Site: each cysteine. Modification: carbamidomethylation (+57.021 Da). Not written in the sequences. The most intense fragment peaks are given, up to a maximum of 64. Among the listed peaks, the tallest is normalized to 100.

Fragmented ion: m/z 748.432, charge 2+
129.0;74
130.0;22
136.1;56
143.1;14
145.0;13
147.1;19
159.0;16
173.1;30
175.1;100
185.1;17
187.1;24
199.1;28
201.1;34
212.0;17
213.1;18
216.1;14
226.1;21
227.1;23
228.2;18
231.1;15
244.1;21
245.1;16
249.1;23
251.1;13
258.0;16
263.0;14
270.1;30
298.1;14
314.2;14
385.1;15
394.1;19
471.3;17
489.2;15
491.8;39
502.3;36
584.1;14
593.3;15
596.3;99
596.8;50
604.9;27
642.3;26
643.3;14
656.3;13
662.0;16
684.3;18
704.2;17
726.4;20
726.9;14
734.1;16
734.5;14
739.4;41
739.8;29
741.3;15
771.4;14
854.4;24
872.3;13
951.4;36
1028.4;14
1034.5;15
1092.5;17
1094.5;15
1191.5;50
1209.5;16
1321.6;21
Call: SSLPEGIR[Methyl]PGTVLR
Reliability: more likely than not, 80%
Other contenders: SSLPE[Methyl]GIRPGTVLR (less likely, 5%)
Protein match: Galectin-7 (LGALS7, P47929); Species: Homo sapiens; Observed mass: 1494.849 Da
Peak identities (top candidate): 175.1 [y_1] | 739.4 [p-H2O 2+] | 491.8 [y_9 2+] | 951.4 [b_9] | 270.1 [y_2-H2O or b_3-H2O] | 604.9 [y_11 2+ or b_12 2+] | 642.3 [y_6] | 854.4 [b_8] | 1321.6 [b_13 or y_12] | 147.1 [a_2] | 684.3 [b_7] | 1092.5 [b_11-NH3] | 1094.5 [y_10-NH3] | 385.1 [b_4] | 643.3 [y_6 iso1] | 656.3 [a_7]

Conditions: The sample was sourced from Homo sapiens. Recorded for this sample: material: cervical cytology cells (ThinPrep liquid-based sample); method: Orbitrap Fusion Lumos, DDA. Cleaved with trypsin. Fragment masses are of low resolution, good to about 0.5 m/z.